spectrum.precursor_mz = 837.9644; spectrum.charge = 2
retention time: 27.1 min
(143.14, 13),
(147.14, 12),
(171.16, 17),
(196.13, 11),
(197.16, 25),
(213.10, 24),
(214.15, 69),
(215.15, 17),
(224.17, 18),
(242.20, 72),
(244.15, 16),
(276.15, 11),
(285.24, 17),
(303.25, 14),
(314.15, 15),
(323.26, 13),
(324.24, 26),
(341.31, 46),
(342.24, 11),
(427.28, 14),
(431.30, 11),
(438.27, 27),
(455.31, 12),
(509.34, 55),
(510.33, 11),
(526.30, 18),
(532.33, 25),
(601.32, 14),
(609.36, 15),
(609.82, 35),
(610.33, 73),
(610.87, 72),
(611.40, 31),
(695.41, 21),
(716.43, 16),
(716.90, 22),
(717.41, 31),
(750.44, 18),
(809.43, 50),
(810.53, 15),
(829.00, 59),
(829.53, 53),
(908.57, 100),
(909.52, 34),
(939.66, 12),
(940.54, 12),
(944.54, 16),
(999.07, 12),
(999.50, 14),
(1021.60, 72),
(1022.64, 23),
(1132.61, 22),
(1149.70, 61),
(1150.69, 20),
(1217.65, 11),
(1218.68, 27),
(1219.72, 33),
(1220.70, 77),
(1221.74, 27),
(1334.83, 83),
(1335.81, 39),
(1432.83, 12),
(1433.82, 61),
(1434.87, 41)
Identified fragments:
y1+ 147.14
y3+ 303.25
y4+ 431.30
y5+ 532.33
y6+ 695.41
y7+ 809.43
y8+ 908.57
y9+ 1021.60
y10+ 1149.70
y11+ 1220.70
y11++ 610.87
y12+ 1334.83
y13+ 1433.82
y13++ 717.41
b2+ 242.20
b3+ 341.31
b4+ 455.31
b5+ 526.30
y3-H2O+ 285.24
y10-NH3+ 1132.61
b2-H2O+ 224.17
b3-H2O+ 323.26
b3-NH3+ 324.24
b4-NH3+ 438.27
b5-NH3+ 509.34
b7-NH3+ 750.44
a2+ 214.15
a4+ 427.28
prec-H2O++ 829.00
b5-NH3+ 13C 510.33
y7+ 13C 810.53
y8+ 13C 909.52
y9+ 13C 1022.64
y10+ 13C 1150.69
y11+ 13C 1221.74
y12+ 13C 1335.81
y13+ 13C 1434.87
Best hit: QLVNAQIVNYTQGVK (prob. 99%)
Elemental formula: C74H123N21O23
Calculated mass: 1673.9101 Da
Mass error: +2.5 ppm
Intensity explained: 71%
Backbone bonds with an ion: 12 of 14
Taxon: Nitrosopumilus maritimus
Observed mass: 1673.914 Da

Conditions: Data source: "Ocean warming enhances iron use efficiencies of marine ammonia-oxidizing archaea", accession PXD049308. Species sampled: Nitrosopumilus maritimus SCM1. Sample conditions: strain: SCM1; material: whole cells; medium: trace metal clean medium with 1 mM ammonia. Protein digestion was performed with trypsin. Instrument = Orbitrap Fusion. Fragment m/z values are accurate only to about 0.5.